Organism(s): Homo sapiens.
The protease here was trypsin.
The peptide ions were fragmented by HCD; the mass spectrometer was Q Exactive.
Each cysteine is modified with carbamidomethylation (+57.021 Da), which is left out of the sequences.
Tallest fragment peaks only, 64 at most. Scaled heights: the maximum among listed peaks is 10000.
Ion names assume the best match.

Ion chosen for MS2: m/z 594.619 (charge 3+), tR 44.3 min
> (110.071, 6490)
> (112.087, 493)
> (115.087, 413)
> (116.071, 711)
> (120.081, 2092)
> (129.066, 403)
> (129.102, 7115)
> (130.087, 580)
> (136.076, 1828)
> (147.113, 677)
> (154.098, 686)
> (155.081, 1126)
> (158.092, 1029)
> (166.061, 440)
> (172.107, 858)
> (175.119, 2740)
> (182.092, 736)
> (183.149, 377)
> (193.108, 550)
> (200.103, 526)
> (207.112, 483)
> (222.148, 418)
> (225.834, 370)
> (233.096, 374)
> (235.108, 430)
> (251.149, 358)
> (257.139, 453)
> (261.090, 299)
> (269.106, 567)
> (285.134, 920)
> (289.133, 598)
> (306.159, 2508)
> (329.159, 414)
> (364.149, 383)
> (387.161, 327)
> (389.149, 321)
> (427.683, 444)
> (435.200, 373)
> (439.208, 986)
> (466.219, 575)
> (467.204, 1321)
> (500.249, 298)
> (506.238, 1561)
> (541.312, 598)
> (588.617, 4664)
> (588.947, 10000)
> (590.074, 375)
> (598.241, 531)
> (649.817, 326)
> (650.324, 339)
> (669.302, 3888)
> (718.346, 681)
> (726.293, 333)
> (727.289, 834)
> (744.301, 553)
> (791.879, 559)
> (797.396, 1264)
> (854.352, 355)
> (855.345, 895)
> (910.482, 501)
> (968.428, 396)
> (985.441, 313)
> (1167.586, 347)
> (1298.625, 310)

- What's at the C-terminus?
  Arginine, symbol R.

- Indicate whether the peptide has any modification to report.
  No, there is none to report.

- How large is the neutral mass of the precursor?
  Take the m/z, subtract 1.00728, multiply what remains by 3, and you get 1780.835 Da.

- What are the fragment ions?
  y1 (175.119) | y2 (306.159) | y3 (435.200) | y4 (506.238) | y5 (669.302) | y6 (797.396) | y7 (910.482) | y9 (1167.586) | y10 (1298.625) | y10 2+ (649.817) | y11 2+ (718.346) | y12 2+ (791.879) | b2 (200.103) | y1-NH3 (158.092) | y2-NH3 (289.133) | b2-H2O (182.092) | b3-H2O (329.159) | b4-H2O (466.219) | b4-NH3 (467.204) | b5-NH3 (598.241) | b6-H2O (726.293) | b6-NH3 (727.289) | b6-NH3 2+ (364.149) | b7-H2O (854.352) | b7-NH3 (855.345) | b7-H2O 2+ (427.683) | b8-NH3 (968.428) | a2 (172.107) | precursor-H2O 3+ (588.617) | precursor-NH3 3+ (588.947) | YA-CO internal (207.112) | ME-CO internal (233.096) | YA internal (235.108) | FH-CO internal (257.139) | ME internal (261.090) | HM internal (269.106) | FH internal (285.134) | MEQ internal (389.149) | immonium H (110.071) | immonium R-NH3 (112.087) | immonium F (120.081) | immonium Y (136.076) | y10 2+ iso1 (650.324)

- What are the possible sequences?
  QAFHMEQLKYAEMR (prob. 99%)

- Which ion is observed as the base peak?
  You are looking at precursor-NH3 3+ at m/z 588.947, which corresponds to the whole peptide after loss of ammonia.

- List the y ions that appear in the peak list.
  y1, y2, y3, y4, y5, y6, y7, y9, y10, y11 and y12.